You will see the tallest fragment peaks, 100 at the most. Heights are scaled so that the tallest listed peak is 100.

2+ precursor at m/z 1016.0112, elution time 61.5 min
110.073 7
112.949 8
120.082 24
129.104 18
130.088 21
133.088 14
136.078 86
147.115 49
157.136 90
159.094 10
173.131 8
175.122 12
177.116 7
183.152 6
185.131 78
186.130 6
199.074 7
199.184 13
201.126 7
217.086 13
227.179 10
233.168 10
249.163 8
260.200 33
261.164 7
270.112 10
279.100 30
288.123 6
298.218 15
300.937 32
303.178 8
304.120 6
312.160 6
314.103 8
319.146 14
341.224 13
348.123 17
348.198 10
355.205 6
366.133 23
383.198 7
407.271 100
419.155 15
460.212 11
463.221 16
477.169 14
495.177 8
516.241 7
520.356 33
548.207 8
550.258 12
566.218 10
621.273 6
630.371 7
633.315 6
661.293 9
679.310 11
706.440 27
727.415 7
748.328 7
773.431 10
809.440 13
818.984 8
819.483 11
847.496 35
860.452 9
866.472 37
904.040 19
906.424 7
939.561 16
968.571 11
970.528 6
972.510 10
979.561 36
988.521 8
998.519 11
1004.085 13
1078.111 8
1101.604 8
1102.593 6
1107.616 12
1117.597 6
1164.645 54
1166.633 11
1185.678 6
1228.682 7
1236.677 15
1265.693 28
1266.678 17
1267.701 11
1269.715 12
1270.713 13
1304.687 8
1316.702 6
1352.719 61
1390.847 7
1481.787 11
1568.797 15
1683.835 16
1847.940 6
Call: AIYDSESTGQLC(cam)WIFLK
Est. probability: 0.50
Runners-up: AIYDSESTGQLC(cam)WIFIK, 0.50
Peaks accounted for for the first candidate:
- 147.115: y1
- 260.200: y2
- 407.271: y3
- 520.356: y4
- 706.440: y5
- 866.472: y6
- 979.561: y7
- 1107.616: y8
- 1164.645: y9
- 1265.693: y10
- 1352.719: y11
- 1568.797: y13
- 1683.835: y14
- 185.131: b2
- 348.198: b3
- 463.221: b4
- 550.258: b5
- 679.310: b6
- 129.104: y1-H2O
- 130.088: y1-NH3
- 661.293: b6-H2O
- 748.328: b7-H2O
- 157.136: a2
- 199.074: int(SE-H2O)
- 217.086: int(SE)
- 233.168: int(IF-CO)
- 261.164: int(IF)
- 279.100: int(YD)
- 304.120: int(SES)
- 348.123: int(YDS-H2O)
- 366.133: int(YDS)
- 495.177: int(YDSE)
- 120.082: immonium F
- 136.078: immonium Y
- 159.094: immonium W

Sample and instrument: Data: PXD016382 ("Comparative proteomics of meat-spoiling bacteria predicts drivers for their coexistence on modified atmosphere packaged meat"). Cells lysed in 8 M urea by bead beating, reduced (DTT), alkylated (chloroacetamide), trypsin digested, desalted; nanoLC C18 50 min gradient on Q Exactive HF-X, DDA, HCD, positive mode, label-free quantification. Cleaved with trypsin. Fragmentation: HCD; instrument: Q Exactive HF-X.